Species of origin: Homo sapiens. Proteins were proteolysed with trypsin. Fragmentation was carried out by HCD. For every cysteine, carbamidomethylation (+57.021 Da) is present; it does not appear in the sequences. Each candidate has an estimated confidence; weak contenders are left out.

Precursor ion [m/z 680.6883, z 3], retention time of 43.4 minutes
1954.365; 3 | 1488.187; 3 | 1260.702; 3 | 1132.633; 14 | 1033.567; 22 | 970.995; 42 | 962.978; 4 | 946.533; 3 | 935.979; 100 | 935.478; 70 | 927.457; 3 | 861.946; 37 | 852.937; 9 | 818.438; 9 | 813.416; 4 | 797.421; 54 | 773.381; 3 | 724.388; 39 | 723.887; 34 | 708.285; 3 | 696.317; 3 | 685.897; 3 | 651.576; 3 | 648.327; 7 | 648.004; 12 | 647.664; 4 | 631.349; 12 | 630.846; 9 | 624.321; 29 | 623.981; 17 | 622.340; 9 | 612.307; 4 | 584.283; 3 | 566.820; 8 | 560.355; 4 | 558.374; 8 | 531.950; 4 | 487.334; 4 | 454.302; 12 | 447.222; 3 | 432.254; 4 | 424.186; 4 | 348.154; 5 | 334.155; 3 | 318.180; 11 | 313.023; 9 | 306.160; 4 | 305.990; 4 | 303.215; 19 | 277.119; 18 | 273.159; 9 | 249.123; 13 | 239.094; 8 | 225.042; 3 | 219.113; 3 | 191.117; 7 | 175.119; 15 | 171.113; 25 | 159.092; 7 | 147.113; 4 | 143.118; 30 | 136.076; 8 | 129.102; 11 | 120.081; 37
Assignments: 120.081 = immonium F; 143.118 = a2; 159.092 = immonium W; 171.113 = b2; 175.119 = y1; 191.117 = AF-28 internal; 219.113 = AF internal; 249.123 = FE-28 internal; 277.119 = FE internal; 303.215 = y2; 306.160 = FW-28 internal; 318.180 = b3; 334.155 = FW internal; 348.154 = AFE internal; 424.186 = FEF internal; 432.254 = y3; 447.222 = b4; 560.355 = y4; 566.820 = y9^2; 622.340 = y10-17^2; 630.846 = y10^2; 631.349 = y10^2 iso1; 647.664 = y15^3; 723.887 = y11^2; 724.388 = y11^2 iso1; 797.421 = y12^2; 818.438 = y6; 852.937 = y13-18^2; 861.946 = y13^2; 935.478 = y14^2; 935.979 = y14^2 iso1; 946.533 = y7; 970.995 = y15^2; 1033.567 = y8; 1132.633 = y9; 1260.702 = y10
Sequence: VAFEFWQVSKEEKEKR
P(correct): 99%
Mods: none
Chemical formula: C94H142N24O27
Precursor error: -2.2 ppm
Explained intensity: 79%
Bonds covered: 14 of 15
Observed mass: 2039.043 Da
Order not fixed by the main ion series: none